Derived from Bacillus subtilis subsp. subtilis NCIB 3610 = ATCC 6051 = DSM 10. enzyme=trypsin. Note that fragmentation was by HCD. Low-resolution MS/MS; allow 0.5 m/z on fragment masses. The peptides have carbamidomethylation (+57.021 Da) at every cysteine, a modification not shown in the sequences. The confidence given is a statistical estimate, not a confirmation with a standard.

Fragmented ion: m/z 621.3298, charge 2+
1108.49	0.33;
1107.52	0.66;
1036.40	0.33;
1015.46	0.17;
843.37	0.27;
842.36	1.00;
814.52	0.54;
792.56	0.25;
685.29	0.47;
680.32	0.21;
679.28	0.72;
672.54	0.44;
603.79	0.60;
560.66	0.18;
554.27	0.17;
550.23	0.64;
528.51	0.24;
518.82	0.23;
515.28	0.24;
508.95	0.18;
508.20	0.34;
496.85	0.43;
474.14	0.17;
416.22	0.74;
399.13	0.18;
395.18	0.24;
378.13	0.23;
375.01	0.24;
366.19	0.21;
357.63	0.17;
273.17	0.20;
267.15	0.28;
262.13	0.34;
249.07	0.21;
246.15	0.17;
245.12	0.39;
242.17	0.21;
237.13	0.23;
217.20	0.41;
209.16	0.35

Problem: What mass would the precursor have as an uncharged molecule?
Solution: 1240.645 Da = 2 × (m/z − 1.00728).

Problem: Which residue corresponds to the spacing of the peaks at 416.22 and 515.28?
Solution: A residue mass of 99.07, that of valine (V), matches the observed gap of 99.06.

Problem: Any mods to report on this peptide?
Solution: Nope.

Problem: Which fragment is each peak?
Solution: y2-NH3 = 245.12, y2 = 262.13, y4 = 416.22, y5 = 515.28, y10²⁺ = 528.51, y7 = 685.29, y8 = 814.52

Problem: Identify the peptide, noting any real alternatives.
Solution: GELQEGIVPGSR, very high

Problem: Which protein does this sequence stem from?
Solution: Single-stranded-DNA-specific exonuclease RecJ (recJ, O32044), residues 524 to 535.

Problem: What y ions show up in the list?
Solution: y2, y4, y5, y7, y8 and y10.

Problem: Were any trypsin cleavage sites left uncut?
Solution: No.